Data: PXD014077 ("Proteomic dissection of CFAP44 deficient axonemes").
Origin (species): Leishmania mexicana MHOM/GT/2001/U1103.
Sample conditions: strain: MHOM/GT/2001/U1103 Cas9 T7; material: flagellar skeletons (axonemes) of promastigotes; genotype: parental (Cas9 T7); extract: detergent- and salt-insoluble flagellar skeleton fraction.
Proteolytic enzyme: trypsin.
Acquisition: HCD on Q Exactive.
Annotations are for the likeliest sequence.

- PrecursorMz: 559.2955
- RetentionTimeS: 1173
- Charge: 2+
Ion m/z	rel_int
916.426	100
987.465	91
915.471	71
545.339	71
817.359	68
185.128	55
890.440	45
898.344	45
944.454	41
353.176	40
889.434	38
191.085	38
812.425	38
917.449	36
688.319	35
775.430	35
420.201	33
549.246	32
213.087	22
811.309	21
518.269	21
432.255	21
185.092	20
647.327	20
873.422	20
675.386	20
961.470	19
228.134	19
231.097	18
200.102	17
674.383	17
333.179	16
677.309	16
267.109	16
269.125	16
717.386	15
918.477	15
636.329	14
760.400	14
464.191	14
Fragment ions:
420.201,y(3) +NMR
549.246,y(4) +E
353.176,y(5)++ +R
185.128,b(2) +LA
812.425,b(7)
688.319,y(5)-NH3
817.359,y(6)-NH3
916.426,y(7)-NH3
987.465,y(8)-NH3
Match: LAVERENMR
Estimated probability: 99%
Alternative assignments: -
Mods: none | Theoretical neutral mass: 1116.5710 Da | Precursor error: +4.9 ppm | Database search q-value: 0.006 | From protein: BRE1 E3 ubiquitin ligase (LMXM_32_0590, E9B3P0) | Taxon: Leishmania mexicana